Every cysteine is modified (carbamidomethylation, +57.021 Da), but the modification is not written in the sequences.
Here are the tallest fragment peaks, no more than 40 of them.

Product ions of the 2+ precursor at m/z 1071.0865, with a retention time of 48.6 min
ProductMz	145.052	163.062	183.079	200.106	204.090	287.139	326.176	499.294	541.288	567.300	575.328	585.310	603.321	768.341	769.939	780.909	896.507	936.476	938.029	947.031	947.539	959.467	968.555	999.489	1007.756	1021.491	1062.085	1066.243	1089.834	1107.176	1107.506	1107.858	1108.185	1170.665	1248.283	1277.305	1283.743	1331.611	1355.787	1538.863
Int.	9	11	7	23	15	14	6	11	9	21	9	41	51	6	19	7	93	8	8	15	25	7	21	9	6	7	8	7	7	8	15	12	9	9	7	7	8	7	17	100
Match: FTTPGVPSALTTPGLTTPGTPK 0.90
PTMs: none
Calculated monoisotopic mass: 2140.1416 Da
Share of listed intensity explained: 60%
Backbone bonds with an ion: 6 of 21
Protein match: Dipeptidase 3 (DPEP3, Q9H4B8)
Neutral mass: 2140.158 Da
Stretches of unproven order: F1-T2, P4-V6, P7-A9, L10-T12, P13-T17, P18-K22
Fragment assignments: y5 (499.294); a6 (575.328); b6-H2O (585.310); b6 (603.321); y16++ (769.939); y19++ (896.507); y20-H2O++ (938.029); y20++ (947.031); y20++ 13C (947.539); y10 (968.555); p-H2O++ (1062.085); y13 (1283.743); y16 (1538.863)

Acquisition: The sample analysed here came from Homo sapiens. The method of fragmentation was HCD.